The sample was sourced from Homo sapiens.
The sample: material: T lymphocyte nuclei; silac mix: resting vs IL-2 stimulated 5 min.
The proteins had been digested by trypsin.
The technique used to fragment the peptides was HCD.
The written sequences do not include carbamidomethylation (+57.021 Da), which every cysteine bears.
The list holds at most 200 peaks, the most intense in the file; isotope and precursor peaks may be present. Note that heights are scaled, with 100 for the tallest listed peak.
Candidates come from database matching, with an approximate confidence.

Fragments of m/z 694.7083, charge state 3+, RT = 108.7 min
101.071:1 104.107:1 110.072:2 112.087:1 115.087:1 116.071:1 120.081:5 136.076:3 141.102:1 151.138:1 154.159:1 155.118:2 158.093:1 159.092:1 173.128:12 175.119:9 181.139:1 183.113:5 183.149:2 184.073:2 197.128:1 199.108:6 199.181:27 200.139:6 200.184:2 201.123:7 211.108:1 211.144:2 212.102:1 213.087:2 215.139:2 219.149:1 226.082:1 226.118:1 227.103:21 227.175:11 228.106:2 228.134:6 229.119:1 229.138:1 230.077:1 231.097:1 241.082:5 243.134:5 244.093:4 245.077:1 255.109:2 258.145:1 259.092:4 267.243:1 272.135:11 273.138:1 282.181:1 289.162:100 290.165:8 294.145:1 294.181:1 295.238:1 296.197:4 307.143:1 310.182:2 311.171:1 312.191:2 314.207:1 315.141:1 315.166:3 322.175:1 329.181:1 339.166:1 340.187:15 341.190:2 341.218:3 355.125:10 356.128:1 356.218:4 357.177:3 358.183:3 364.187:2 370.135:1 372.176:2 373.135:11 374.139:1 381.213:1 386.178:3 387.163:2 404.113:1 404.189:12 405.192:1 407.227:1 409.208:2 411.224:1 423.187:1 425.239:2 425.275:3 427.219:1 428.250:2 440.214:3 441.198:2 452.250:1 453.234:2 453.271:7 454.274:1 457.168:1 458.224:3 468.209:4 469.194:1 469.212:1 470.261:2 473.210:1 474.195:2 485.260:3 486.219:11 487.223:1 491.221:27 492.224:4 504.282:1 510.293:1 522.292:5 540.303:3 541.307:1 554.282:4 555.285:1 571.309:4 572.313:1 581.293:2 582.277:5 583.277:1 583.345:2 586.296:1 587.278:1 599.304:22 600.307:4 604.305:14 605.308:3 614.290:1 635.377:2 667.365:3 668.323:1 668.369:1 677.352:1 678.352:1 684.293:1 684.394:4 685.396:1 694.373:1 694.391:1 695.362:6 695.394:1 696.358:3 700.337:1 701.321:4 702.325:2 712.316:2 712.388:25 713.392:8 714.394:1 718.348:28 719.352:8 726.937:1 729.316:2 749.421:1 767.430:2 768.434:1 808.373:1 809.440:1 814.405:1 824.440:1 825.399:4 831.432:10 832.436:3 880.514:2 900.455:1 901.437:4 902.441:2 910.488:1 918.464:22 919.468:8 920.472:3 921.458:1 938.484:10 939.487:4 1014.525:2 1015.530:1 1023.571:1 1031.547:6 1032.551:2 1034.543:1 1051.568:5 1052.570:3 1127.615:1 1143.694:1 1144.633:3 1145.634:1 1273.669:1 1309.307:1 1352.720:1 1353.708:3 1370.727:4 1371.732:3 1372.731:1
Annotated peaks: 175.119 (y(1) +R) | 289.162 (y(2) +N) | 404.189 (y(3) +N(deam)) | 491.221 (y(4) +S) | 604.305 (y(5) +L) | 718.348 (y(6) +N) | 831.432 (y(7) +L) | 918.464 (y(8) +S) | 1031.547 (y(9) +L) | 1144.633 (y(10) +L) | 1273.669 (y(11) +E) | 1370.727 (y(12) +P) | 227.175 (b(2) +II) | 356.218 (b(3) +E) | 485.260 (b(4) +E) | 599.304 (b(5) +N) | 712.388 (b(6) +I) | 809.440 (b(7) +P) | 938.484 (b(8) +E) | 1051.568 (b(9) +L) | 158.093 (y(1)-NH3) | 272.135 (y(2)-NH3) | 386.178 (y(3)-H2O) | 387.163 (y(3)-NH3) | 473.210 (y(4)-H2O) | 474.195 (y(4)-NH3) | 586.296 (y(5)-H2O) | 587.278 (y(5)-NH3) | 294.145 (y(5)-NH3^2) | 700.337 (y(6)-H2O) | 701.321 (y(6)-NH3) | 814.405 (y(7)-NH3) | 900.455 (y(8)-H2O) | 901.437 (y(8)-NH3) | 1014.525 (y(9)-NH3) | 1127.615 (y(10)-NH3) | 1352.720 (y(12)-H2O) | 1353.708 (y(12)-NH3) | 677.352 (y(12)-NH3^2) | 581.293 (b(5)-H2O) | 582.277 (b(5)-NH3) | 921.458 (b(8)-NH3) | 1034.543 (b(9)-NH3) | 199.181 (a(2)) | 571.309 (a(5)) | 684.394 (a(6)) | 910.488 (a(8)) | 1023.571 (a(9)) | 173.128 (LS-CO internal) | 183.113 (LS-H2O internal) | 183.149 (IP-CO internal) | 199.108 (PE-CO internal) | 200.139 (NI-CO internal) | 201.123 (LS internal) | 211.144 (IP internal) | 215.139 (IE-CO internal) | 226.082 (EN-H2O internal) | 227.103 (PE internal) | 228.134 (NI internal) | 230.077 (N(deam)N internal) | 231.097 (EE-CO internal) | 241.082 (EE-H2O internal) | 243.134 (IE internal) | 244.093 (EN internal) | 259.092 (EE internal) | 296.197 (LLS-H2O internal) | 314.207 (LLS internal) | 315.166 (SLN internal) | 322.175 (IPE-H2O internal) | 339.166 (ENI-H2O internal) | 340.187 (IPE internal) | 341.218 (LNL internal) | 355.125 (EEN-H2O internal) | 357.177 (ENI internal) | 372.176 (IEE internal) | 373.135 (EEN internal) | 428.250 (LSLN internal) | 453.271 (IPEL internal) | 486.219 (IEEN internal) | 540.303 (PELLS internal) | 112.087 (Imm-R-NH3) | 200.184 (a(2) isotope) | 228.106 (PE internal isotope) | 229.138 (NI internal isotope) | 273.138 (y(2)-NH3 isotope) | 290.165 (y(2) isotope) | 341.190 (IPE internal isotope) | 356.128 (EEN-H2O internal isotope) | 374.139 (EEN internal isotope) | 405.192 (y(3) isotope) | 454.274 (IPEL internal isotope) | 487.223 (IEEN internal isotope) | 492.224 (y(4) isotope) | 541.307 (PELLS internal isotope) | 572.313 (a(5) isotope) | 583.277 (b(5)-NH3 isotope) | 600.307 (b(5) isotope) | 605.308 (y(5) isotope) | 685.396 (a(6) isotope) | 702.325 (y(6)-NH3 isotope) | 713.392 (b(6) isotope) | 714.394 (b(6) 2nd isotope) | 719.352 (y(6) isotope) | 832.436 (y(7) isotope) | 902.441 (y(8)-NH3 isotope) | 919.468 (y(8) isotope) | 920.472 (y(8) 2nd isotope) | 939.487 (b(8) isotope) | 1015.530 (y(9)-NH3 isotope) | 1032.551 (y(9) isotope) | 1052.570 (b(9) isotope) | 1145.634 (y(10) isotope) | 1371.732 (y(12) isotope) | 1372.731 (y(12) 2nd isotope)
Likeliest peptide: IIEENIPELLSLNLSN(deam)NR (98%)
PTMs: deamidation on N16 | Formula: C90H152N24O32 | Theoretical neutral mass: 2081.1004 Da | Matched intensity: 83% | Protein match: Nuclear RNA export factor 1 (NXF1, Q9UBU9) | Observed mass: 2081.103 Da | Order not fixed by the main ion series: none